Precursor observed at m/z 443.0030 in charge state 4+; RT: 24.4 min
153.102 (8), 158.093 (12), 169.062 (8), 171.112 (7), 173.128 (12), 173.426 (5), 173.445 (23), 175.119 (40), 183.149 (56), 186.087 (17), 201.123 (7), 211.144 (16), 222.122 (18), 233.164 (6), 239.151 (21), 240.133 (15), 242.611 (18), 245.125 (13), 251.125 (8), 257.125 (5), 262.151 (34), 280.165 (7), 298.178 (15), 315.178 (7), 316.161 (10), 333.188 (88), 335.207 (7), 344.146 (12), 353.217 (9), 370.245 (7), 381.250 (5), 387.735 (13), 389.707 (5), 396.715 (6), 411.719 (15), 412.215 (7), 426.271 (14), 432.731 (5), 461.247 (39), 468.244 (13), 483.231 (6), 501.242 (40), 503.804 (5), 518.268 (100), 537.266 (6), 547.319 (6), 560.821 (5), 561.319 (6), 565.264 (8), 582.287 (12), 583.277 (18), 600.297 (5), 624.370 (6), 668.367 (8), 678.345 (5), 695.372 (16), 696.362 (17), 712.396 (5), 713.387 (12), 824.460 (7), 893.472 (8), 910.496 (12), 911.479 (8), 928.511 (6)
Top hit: QKLDDIKPISIGQASR, 0.99
Calculated mass: 1767.9843 Da | Bonds covered: 8 of 15 | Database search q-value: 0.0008 | Protein: tRNA uridine 5-carboxymethylaminomethyl modification enzyme MnmG (mnmG, Q181S8) | Residues: 588-603 | Precursor neutral mass: 1767.983 Da
Peak assignments:
y1-NH3	158.093
internal IG	171.112
internal IS-CO	173.128
y1	175.119
internal PI-CO	183.149
internal GQ	186.087
internal IS	201.123
internal PI	211.144
y4-H2O 2+	222.122
b2-H2O	239.151
b2-NH3	240.133
y2-NH3	245.125
y5-NH3 2+	251.125
internal GQA	257.125
y2	262.151
internal PIS-H2O	280.165
internal PIS	298.178
y3-H2O	315.178
y3-NH3	316.161
y3	333.188
internal LDD	344.146
b3-NH3	353.217
b3	370.245
internal KPIS	426.271
y4	461.247
b4-NH3	468.244
y5-NH3	501.242
y5	518.268
b10-H2O 2+	560.821
b10-NH3 2+	561.319
b5-H2O	582.287
b5-NH3	583.277
b5	600.297
b6-H2O	695.372
b6-NH3	696.362
b6	713.387

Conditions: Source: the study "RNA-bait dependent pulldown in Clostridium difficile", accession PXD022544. The sample is from Clostridioides difficile 630. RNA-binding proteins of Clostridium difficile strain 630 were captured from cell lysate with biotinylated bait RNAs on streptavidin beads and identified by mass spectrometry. Experimental condition: strain: 630; material: cell lysate; extract: RNA-bait pull-down eluate (streptavidin beads). The digesting enzyme was trypsin. Note that the data were acquired on Orbitrap Fusion with HCD fragmentation.